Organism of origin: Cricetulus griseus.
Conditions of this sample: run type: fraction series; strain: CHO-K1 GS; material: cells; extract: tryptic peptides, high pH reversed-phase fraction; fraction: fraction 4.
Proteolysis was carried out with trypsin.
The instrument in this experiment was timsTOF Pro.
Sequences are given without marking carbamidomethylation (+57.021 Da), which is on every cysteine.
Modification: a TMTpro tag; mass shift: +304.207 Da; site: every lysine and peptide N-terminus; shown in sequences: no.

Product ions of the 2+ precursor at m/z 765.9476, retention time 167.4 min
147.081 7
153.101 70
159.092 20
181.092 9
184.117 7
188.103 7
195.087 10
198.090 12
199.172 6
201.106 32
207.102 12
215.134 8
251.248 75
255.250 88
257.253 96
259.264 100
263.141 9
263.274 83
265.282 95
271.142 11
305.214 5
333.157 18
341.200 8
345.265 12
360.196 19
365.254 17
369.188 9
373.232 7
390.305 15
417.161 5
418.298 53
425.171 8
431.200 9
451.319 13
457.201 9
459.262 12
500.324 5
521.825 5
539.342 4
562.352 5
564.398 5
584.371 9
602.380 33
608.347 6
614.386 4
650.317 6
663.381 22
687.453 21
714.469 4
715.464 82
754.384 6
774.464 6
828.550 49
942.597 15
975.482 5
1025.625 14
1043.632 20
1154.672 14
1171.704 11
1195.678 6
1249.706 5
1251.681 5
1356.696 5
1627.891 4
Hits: {"IPSLLNTQPML": 0.99}
Formula: C63[13C]7H120N14[15N]2O19S
Calculated mass: 1529.8812 Da
Precursor mass error: -0.4 ppm
Share of listed intensity explained: 26%
Bond coverage: 8 of 10
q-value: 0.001
Termini: one end was not made by the enzyme
Stretches of unproven order: P2-S3, M10-L11
Peak identities: 715.464 -> b4; 418.298 -> b1; 828.550 -> b5; 602.380 -> b3; 1043.632 -> b7; 360.196 -> y3; 390.305 -> a1; 942.597 -> b6; 1154.672 -> b8-17; 1025.625 -> b7-18; 1171.704 -> b8; 263.141 -> y2; 584.371 -> b3-18; 305.214 -> whole tag